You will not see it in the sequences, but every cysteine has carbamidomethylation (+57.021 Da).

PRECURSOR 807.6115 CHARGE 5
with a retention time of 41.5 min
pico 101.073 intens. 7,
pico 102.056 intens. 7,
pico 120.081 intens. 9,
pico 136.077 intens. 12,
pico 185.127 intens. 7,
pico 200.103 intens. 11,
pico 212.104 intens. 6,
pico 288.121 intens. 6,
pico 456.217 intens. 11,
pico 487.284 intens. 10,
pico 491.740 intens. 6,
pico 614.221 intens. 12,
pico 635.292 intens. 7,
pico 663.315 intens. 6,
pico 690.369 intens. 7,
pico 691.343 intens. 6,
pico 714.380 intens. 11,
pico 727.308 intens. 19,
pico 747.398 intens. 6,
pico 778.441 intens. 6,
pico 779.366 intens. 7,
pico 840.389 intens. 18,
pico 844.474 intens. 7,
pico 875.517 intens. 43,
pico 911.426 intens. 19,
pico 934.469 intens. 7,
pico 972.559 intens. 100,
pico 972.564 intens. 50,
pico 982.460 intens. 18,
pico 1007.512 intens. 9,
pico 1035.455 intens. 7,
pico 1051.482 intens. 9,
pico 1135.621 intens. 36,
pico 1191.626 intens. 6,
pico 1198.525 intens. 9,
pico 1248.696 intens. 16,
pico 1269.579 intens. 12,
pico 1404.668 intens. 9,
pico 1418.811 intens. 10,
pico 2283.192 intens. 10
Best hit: VHDDM(ox)LLAASEALAAQVSQENYDKGLIYPPFTNIRK, 0.90
Modifications: oxidation on M5
Formula: C179H281N47O57S
Monoisotopic mass: 4033.0255 Da
Precursor mass error: -1.1 ppm
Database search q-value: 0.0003
Protein match: Malic enzyme (E6C27_scaffold82G003800, A0A5A7VH34)
Position in protein: 510-545
Organism: Cucumis melo
Order not shown by the fragments: V1-M5, S10-E11, L13-Q16, S18-K24, G25-L26, P30-K36
Fragment assignments:
pico 101.073 intens. 7 "?",
pico 102.056 intens. 7 "E immonium",
pico 120.081 intens. 9 "F immonium",
pico 136.077 intens. 12 "Y immonium",
pico 185.127 intens. 7 "int. LA",
pico 200.103 intens. 11 "int. AQ",
pico 212.104 intens. 6 "?",
pico 288.121 intens. 6 "int. ASE",
pico 456.217 intens. 11 "b_8++",
pico 487.284 intens. 10 "?",
pico 491.740 intens. 6 "b_9++",
pico 614.221 intens. 12 "b_5+",
pico 635.292 intens. 7 "b_12++",
pico 663.315 intens. 6 "?",
pico 690.369 intens. 7 "?",
pico 691.343 intens. 6 "?",
pico 714.380 intens. 11 "?",
pico 727.308 intens. 19 "b_6+",
pico 747.398 intens. 6 "?",
pico 778.441 intens. 6 "?",
pico 779.366 intens. 7 "?",
pico 840.389 intens. 18 "b_7+",
pico 844.474 intens. 7 "?",
pico 875.517 intens. 43 "y_7+",
pico 911.426 intens. 19 "b_8+",
pico 934.469 intens. 7 "?",
pico 972.559 intens. 100 "?",
pico 972.564 intens. 50 "y_8+",
pico 982.460 intens. 18 "b_9+",
pico 1007.512 intens. 9 "?",
pico 1035.455 intens. 7 "?",
pico 1051.482 intens. 9 "b_10-H2O+",
pico 1135.621 intens. 36 "y_9+",
pico 1191.626 intens. 6 "y_20++",
pico 1198.525 intens. 9 "b_11+",
pico 1248.696 intens. 16 "y_10+",
pico 1269.579 intens. 12 "b_12+",
pico 1404.668 intens. 9 "?",
pico 1418.811 intens. 10 "y_12+",
pico 2283.192 intens. 10 "y_19+"

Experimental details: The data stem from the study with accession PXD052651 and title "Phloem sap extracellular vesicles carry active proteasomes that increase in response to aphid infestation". Sample organism: Cucumis melo var. momordica. Conditions of this sample: material: phloem sap extracellular vesicles. Protease: trypsin. These spectra were measured on TripleTOF 5600.